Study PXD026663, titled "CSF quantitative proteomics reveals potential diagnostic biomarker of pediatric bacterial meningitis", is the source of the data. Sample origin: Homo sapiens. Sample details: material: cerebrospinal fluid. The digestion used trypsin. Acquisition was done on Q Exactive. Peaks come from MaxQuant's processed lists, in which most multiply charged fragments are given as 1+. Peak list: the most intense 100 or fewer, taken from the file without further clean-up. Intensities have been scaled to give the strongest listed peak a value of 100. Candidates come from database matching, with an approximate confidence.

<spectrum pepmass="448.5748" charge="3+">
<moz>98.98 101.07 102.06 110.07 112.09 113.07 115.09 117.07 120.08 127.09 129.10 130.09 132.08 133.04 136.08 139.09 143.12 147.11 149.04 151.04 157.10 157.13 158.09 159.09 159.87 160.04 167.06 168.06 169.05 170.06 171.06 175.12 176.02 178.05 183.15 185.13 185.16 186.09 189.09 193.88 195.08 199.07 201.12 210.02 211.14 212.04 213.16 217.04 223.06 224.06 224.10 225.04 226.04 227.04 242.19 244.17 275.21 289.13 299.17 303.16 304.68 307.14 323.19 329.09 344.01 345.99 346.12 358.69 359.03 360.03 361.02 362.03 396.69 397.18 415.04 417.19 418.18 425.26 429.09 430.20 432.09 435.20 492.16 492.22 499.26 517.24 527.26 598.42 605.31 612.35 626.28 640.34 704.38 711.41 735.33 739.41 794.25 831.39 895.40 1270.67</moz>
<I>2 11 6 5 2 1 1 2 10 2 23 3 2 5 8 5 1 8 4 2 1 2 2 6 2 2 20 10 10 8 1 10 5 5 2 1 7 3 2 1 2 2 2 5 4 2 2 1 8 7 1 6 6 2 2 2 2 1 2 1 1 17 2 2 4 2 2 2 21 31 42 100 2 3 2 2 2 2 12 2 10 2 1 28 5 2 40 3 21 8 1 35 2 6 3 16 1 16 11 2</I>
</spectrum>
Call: [Carbamidomethyl]-RPSEIVIGQC[Carbamidomethyl]K [0.40]; else RPSE[Carbamidomethyl]IVIGQC[Carbamidomethyl]K [0.30]; else anything else [0.30]
The site of the modification is ambiguous.
Fragment annotation (first sequence):
| m/z | ion |
|---|---|
| 147.11 | y(1) |
| 307.14 | y(2) |
| 435.20 | y(3) |
| 492.22 | y(4) |
| 605.31 | y(5) |
| 303.16 | y(5)(2+) |
| 704.38 | y(6) |
| 527.26 | b(4) |
| 640.34 | b(5) |
| 739.41 | b(6) |
| 129.10 | y(1)-H2O |
| 130.09 | y(1)-NH3 |
| 289.13 | y(2)-H2O |
| 417.19 | y(3)-H2O |
| 418.18 | y(3)-NH3 |
| 499.26 | a(4) |
| 612.35 | a(5) |
| 299.17 | IGQ internal |
| 346.12 | GQC[Carbamidomethyl] internal |
| 101.07 | Q immonium |
| 102.06 | E immonium |
| 112.09 | R-NH3 immonium |
| 133.04 | C(cam) immonium |